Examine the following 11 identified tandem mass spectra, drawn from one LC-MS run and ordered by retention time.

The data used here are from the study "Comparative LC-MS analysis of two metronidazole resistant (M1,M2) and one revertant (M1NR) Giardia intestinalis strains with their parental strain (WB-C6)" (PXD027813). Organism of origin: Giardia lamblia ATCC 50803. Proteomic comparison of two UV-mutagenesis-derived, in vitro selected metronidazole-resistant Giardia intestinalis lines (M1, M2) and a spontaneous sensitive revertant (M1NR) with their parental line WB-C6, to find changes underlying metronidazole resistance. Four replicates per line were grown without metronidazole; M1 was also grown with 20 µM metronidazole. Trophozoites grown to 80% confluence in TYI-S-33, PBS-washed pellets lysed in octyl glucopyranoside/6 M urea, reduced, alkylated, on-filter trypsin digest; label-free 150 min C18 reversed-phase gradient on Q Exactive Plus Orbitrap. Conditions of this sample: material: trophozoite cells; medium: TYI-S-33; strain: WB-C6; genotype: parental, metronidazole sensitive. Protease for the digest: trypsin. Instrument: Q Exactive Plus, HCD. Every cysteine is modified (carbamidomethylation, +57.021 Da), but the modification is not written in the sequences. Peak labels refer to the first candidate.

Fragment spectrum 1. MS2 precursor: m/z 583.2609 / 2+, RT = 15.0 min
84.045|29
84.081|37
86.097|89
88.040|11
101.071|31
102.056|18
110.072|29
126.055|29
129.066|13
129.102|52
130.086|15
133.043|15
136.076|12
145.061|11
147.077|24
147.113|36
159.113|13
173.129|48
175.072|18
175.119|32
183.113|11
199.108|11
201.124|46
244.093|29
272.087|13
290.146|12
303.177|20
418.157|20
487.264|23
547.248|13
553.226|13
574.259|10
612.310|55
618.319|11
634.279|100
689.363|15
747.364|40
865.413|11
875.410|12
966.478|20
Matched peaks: 175.119 -> y(1) +R; 290.146 -> y(2) +D; 547.248 -> y(4) +QE; 634.279 -> y(5) +S; 747.364 -> y(6) +I; 175.072 -> b(2) +SS; 418.157 -> b(4) +DQ; 272.087 -> b(3)-18; 147.077 -> a(2); 84.045 -> E-18 immonium; 86.097 -> L/I immonium; 88.040 -> D immonium; 101.071 -> Q immonium; 102.056 -> E immonium
Best candidate: SSDQISQEDR isolated at M+1
Est. probability: 0.99
Intensity explained: 43% | Residues the ladder does not order: D3-Q4, Q7-E8

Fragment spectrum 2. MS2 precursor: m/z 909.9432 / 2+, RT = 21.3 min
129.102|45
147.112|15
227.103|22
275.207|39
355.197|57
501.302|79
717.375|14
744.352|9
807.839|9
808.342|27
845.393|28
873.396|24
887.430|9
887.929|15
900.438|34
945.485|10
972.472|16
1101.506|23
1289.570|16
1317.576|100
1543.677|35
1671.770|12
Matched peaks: 147.112 -> y(1) +K; 275.207 -> y(2) +K; 501.302 -> y(4) +PE; 717.375 -> y(6) +SE; 945.485 -> y(8) +VE; 744.352 -> b(6); 873.396 -> b(7) +E; 972.472 -> b(8) +V; 1101.506 -> b(9) +E; 1317.576 -> b(11) +SE; 1543.677 -> b(13) +PE; 1671.770 -> b(14) +K; 129.102 -> y(1)-18; 900.438 -> p-18^2; 227.103 -> int EP; 355.197 -> int PEK
Best candidate: TREEEVEVESEPEKK isolated at M+1
Est. probability: 0.99
Intensity explained: 84% | Residues the ladder does not order: T1-V6, S10-E11, P12-E13

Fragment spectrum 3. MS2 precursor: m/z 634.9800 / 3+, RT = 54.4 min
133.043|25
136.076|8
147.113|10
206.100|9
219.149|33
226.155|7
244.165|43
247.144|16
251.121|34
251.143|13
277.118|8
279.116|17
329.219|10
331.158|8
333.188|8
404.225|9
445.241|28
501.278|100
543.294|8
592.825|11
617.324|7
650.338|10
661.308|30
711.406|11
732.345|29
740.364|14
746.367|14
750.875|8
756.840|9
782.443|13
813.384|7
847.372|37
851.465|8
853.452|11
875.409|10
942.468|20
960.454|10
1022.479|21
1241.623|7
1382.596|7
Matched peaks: 333.188 -> y(3) +GTR; 404.225 -> y(4) +A; 501.278 -> y(5) +P; 251.143 -> y(5)^2; 661.308 -> y(6) +C; 331.158 -> y(6)^2; 732.345 -> y(7) +A; 847.372 -> y(8) +D; 960.454 -> y(9) +L; 329.219 -> b(3) +KLS; 711.406 -> b(7); 782.443 -> b(8) +A; 942.468 -> b(9) +C; 1241.623 -> b(12) +LDA; 133.043 -> C(cam) immonium
Best candidate: KLSPLGDACLDACPAGTR isolated at M+1
Est. probability: 0.99
Intensity explained: 48% | Residues the ladder does not order: K1-S3, P4-D7, G16-R18

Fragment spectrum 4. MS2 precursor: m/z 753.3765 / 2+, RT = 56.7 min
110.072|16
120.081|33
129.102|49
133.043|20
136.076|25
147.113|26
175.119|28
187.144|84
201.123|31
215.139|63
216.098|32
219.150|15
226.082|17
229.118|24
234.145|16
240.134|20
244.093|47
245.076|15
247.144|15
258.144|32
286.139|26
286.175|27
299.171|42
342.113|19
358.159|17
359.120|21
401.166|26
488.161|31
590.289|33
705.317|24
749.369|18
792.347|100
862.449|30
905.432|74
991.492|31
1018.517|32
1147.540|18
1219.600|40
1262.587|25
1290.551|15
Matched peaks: 147.113 -> y(1) +K; 749.369 -> y(6); 862.449 -> y(7) +L; 991.492 -> y(8) +E; 1219.600 -> y(10) +DL; 286.139 -> b(3) +DGI; 401.166 -> b(4) +D; 129.102 -> y(1)-18; 258.144 -> a(3)
Best candidate: DGIDLELTEDEKK isolated at M+1
Est. probability: 0.99
Intensity explained: 22% | Residues the ladder does not order: D1-I3, T8-K12

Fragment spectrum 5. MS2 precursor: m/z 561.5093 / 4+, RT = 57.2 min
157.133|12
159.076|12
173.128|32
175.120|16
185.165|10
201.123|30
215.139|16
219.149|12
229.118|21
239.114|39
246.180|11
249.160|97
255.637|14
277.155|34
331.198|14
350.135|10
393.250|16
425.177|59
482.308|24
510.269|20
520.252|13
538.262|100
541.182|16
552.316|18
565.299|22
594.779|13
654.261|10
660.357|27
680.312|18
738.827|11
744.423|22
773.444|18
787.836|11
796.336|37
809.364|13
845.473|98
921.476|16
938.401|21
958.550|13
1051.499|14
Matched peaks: 246.180 -> y(2) +VK; 393.250 -> y(3) +F; 565.299 -> y(5) +GD; 680.312 -> y(6) +N(deam); 809.364 -> y(7) +E; 938.401 -> y(8) +E; 1051.499 -> y(9) +I; 594.779 -> y(10)^2 +H; 738.827 -> y(12)^2 +CQ; 796.336 -> y(13)^2 +D; 239.114 -> b(2) +TH; 425.177 -> b(4) +GE; 538.262 -> b(5) +I; 787.836 -> y(13)-17^2; 520.252 -> b(5)-18; 510.269 -> a(5); 541.182 -> int DCQH
Best candidate: THGEILDCQHIEEN(deam)GDFVK isolated at M+1
Est. probability: 0.90
Intensity explained: 43% | Residues the ladder does not order: T1-H2, G3-E4, C8-Q9, G15-D16, V18-K19

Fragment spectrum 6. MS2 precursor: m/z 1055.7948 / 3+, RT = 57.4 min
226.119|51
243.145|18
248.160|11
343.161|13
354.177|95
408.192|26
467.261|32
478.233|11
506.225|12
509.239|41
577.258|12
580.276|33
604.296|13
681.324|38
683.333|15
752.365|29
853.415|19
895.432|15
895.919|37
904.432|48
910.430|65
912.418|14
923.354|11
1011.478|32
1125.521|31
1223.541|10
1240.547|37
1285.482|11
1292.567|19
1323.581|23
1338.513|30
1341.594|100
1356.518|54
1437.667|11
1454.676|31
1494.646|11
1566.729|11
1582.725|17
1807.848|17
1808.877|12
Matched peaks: 248.160 -> y(2) +TK; 408.192 -> y(3) +C; 509.239 -> y(4) +T; 580.276 -> y(5) +A; 681.324 -> y(6) +T; 752.365 -> y(7) +A; 853.415 -> y(8) +T; 910.430 -> y(9) +G; 1011.478 -> y(10) +T; 1125.521 -> y(11) +N; 1240.547 -> y(12) +D; 1341.594 -> y(13) +T; 1454.676 -> y(14) +I; 1582.725 -> y(15) +Q; 1807.848 -> y(17) +PQ; 904.432 -> y(17)^2; 506.225 -> b(5); 577.258 -> b(6) +A; 923.354 -> b(9) +GCE; 1285.482 -> b(12) +TCT; 1356.518 -> b(13) +A; 1323.581 -> y(13)-18; 895.919 -> y(17)-17^2; 1338.513 -> b(13)-18; 478.233 -> a(5); 226.119 -> int PQ; 343.161 -> int N(deam)GVA; 354.177 -> int PQQ; 467.261 -> int PQQI; 683.333 -> int PQQITD
Best candidate: AYN(deam)GVAGCETCTAPQQITDNTGTATATCTK isolated at M+2
Est. probability: 0.90
Intensity explained: 88% | Residues the ladder does not order: A1-V5, G7-E9, T10-T12, P14-Q15, T29-K30

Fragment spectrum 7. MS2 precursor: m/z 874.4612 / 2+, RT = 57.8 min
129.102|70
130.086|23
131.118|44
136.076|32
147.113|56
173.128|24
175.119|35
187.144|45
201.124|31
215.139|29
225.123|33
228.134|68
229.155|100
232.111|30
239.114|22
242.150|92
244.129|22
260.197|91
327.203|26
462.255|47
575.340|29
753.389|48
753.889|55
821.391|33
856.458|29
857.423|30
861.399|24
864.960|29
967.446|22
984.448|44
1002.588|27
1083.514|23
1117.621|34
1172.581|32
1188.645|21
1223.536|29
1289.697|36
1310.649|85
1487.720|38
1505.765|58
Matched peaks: 147.113 -> y(1) +K; 260.197 -> y(2) +L; 462.255 -> y(4) +SD; 575.340 -> y(5) +I; 1002.588 -> y(9); 1117.621 -> y(10) +D; 1188.645 -> y(11) +A; 1289.697 -> y(12) +T; 1505.765 -> y(14) +SE; 753.389 -> y(14)^2; 242.150 -> b(2) +LQ; 1172.581 -> b(11); 1487.720 -> b(14) +ISD; 129.102 -> y(1)-18; 130.086 -> y(1)-17; 225.123 -> b(2)-17; 864.960 -> p-18^2; 173.128 -> int IS-28; 201.124 -> int IS; 244.129 -> int DK; 753.889 -> y(14)^2 isotope
Best candidate: LQSETADKDAIISDLK isolated at M+1
Est. probability: 0.99
Intensity explained: 54% | Residues the ladder does not order: L1-Q2, S3-E4, K8-I11, S13-D14

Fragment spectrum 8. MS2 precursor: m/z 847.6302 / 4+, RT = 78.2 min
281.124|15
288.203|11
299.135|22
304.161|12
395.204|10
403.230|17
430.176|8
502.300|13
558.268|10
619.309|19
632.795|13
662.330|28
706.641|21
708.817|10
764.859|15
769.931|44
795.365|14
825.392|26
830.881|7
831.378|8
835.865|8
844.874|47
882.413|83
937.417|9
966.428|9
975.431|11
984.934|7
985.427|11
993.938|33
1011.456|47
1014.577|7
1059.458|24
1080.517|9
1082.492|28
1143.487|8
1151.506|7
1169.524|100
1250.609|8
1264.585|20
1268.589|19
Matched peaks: 304.161 -> y(2) +ER; 403.230 -> y(3) +V; 502.300 -> y(4) +V; 662.330 -> y(5) +C; 825.392 -> y(6) +Y; 882.413 -> y(7) +G; 1011.456 -> y(8) +E; 1082.492 -> y(9) +A; 1169.524 -> y(10) +S; 1268.589 -> y(11) +V; 395.204 -> b(4); 558.268 -> b(5) +Y; 975.431 -> b(8) +CEK; 764.859 -> b(13)^2; 844.874 -> b(14)^2 +C; 993.938 -> b(17)^2 +PSN; 1059.458 -> b(18)^2 +M; 706.641 -> b(18)^3; 1151.506 -> y(10)-18; 835.865 -> b(14)-18^2; 984.934 -> b(17)-18^2; 985.427 -> b(17)-17^2; 281.124 -> int PSN-18; 299.135 -> int PSN; 430.176 -> int PSNM
Best candidate: HSGLYCEKPIDDLCPSNMVSAEGYCVVER isolated at M+2
Est. probability: 0.99
Intensity explained: 76% | Residues the ladder does not order: H1-L4, C6-K8, P9-L13, P15-N17, E28-R29

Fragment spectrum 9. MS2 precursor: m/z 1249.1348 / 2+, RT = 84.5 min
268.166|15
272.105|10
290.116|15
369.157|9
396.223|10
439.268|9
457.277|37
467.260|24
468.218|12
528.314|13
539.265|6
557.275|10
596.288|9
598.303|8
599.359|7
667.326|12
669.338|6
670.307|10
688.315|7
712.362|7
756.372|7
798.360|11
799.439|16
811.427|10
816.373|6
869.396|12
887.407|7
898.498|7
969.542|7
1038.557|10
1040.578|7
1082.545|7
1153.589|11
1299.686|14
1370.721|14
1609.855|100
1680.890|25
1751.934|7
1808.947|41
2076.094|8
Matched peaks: 457.277 -> y(5); 528.314 -> y(6) +A; 799.439 -> y(9) +AEA; 898.498 -> y(10) +V; 969.542 -> y(11) +A; 1040.578 -> y(12) +A; 1299.686 -> y(15) +STA; 1370.721 -> y(16) +A; 1609.855 -> y(19) +PAA; 1680.890 -> y(20) +A; 1751.934 -> y(21) +A; 1808.947 -> y(22) +G; 2076.094 -> y(25) +PAV; 1038.557 -> y(25)^2; 290.116 -> b(3) +MAS; 688.315 -> b(7); 816.373 -> b(9) +GA; 887.407 -> b(10) +A; 272.105 -> b(3)-18; 670.307 -> b(7)-18; 798.360 -> b(9)-18; 869.396 -> b(10)-18; 268.166 -> int PAV; 396.223 -> int PAVGA; 467.260 -> int PAVGAA
Best candidate: MASMPAVGAAPAAASTAAAVAEAAPAAAK isolated at M+1
Est. probability: 0.99
Intensity explained: 77% | Residues the ladder does not order: M1-S3, P5-V7, P11-A13, S15-A17, A21-A23, P25-K29

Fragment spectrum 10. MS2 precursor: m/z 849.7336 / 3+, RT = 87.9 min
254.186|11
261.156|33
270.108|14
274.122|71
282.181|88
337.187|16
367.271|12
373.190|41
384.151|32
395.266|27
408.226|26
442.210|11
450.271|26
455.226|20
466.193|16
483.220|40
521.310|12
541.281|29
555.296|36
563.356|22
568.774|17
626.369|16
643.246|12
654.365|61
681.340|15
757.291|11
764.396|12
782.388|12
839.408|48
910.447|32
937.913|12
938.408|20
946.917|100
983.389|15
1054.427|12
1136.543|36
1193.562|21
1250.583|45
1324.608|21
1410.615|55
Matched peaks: 261.156 -> y(2) +NK; 408.226 -> y(3) +F; 521.310 -> y(4) +L; 681.340 -> y(5) +C; 782.388 -> y(6) +T; 839.408 -> y(7) +G; 910.447 -> y(8) +A; 1136.543 -> y(10) +PE; 568.774 -> y(10)^2; 1193.562 -> y(11) +G; 1250.583 -> y(12) +G; 1410.615 -> y(13) +C; 946.917 -> y(18)^2; 274.122 -> b(2) +IC; 373.190 -> b(3) +V; 541.281 -> b(5) +PA; 654.365 -> b(6) +I; 937.913 -> y(18)-18^2; 938.408 -> y(18)-17^2; 626.369 -> a(6); 270.108 -> int PGD; 282.181 -> int PAI; 384.151 -> int PGDN; 483.220 -> int PGDNV
Best candidate: ICVPAIPGDNVCGGPEAGTCLFNK isolated at M+1
Est. probability: 0.99
Intensity explained: 76% | Residues the ladder does not order: I1-C2, P4-A5, P7-V11, P15-E16, N23-K24

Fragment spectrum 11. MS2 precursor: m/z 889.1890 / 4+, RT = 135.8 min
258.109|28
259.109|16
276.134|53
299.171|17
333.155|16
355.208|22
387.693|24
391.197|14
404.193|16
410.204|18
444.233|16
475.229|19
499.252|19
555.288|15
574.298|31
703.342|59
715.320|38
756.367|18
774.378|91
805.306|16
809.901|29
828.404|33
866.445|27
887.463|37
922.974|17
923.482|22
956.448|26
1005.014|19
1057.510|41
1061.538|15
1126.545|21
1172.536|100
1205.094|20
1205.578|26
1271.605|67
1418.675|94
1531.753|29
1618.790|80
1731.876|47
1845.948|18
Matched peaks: 355.208 -> y(3) +HAK; 555.288 -> y(5) +AE; 715.320 -> y(6) +C; 828.404 -> y(7) +L; 1057.510 -> y(9) +TQ; 1172.536 -> y(10) +D; 1271.605 -> y(11) +V; 1418.675 -> y(12) +F; 1531.753 -> y(13) +L; 1618.790 -> y(14) +S; 809.901 -> y(14)^2; 1731.876 -> y(15) +I; 866.445 -> y(15)^2; 1061.538 -> y(18)^2 +NYI; 1205.094 -> y(21)^2 +SAE; 276.134 -> b(2) +FQ; 333.155 -> b(3) +G; 404.193 -> b(4) +A; 475.229 -> b(5) +A; 574.298 -> b(6) +V; 703.342 -> b(7) +E; 774.378 -> b(8) +A; 887.463 -> b(9) +L; 259.109 -> b(2)-17; 756.367 -> b(8)-18; 1126.545 -> b(11)-18; 258.109 -> int QE; 299.171 -> int GAAV; 391.197 -> int NYI
Best candidate: FQGAAVEALQESAENYIISLFVDTQLCAEHAK isolated at M+1
Est. probability: 0.99
Intensity explained: 83% | Residues the ladder does not order: F1-Q2, Q10-E11, S12-E14, N15-I17, T24-Q25, A28-E29, H30-K32